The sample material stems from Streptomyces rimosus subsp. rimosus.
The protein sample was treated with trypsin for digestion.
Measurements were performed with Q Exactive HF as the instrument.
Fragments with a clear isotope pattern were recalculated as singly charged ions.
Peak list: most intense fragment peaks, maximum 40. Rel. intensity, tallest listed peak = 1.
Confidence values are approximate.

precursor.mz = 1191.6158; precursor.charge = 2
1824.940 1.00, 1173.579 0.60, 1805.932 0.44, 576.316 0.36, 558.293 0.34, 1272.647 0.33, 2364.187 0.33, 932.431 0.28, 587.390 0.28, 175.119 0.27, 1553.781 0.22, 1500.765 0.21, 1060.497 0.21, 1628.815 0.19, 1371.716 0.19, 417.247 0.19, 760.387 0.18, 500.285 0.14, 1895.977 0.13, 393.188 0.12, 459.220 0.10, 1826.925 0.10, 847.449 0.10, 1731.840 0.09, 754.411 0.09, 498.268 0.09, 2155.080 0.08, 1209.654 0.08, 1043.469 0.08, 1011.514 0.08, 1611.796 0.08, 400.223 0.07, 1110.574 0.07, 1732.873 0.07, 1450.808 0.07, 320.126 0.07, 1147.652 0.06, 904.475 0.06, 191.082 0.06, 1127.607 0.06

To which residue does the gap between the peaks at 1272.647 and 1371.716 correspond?
A difference of 99.069 is observed; it matches valine (V), residue mass 99.068.

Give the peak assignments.
ion	m/z
y1	175.119
b4	400.223
y3	417.247
b6	558.293
b8	754.411
y6	760.387
y8	932.431
b10	1011.514
y9-NH3	1043.469
y9	1060.497
b11	1110.574
y10	1173.579
b12	1209.654
y11	1272.647
y12	1371.716
b14	1450.808
y13	1500.765
y14-NH3	1611.796
y14	1628.815
y16	1824.940
y17	1895.977
y20	2155.080

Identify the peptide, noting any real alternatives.
VKGDSAPVQEVVLQGDEVDLER 99%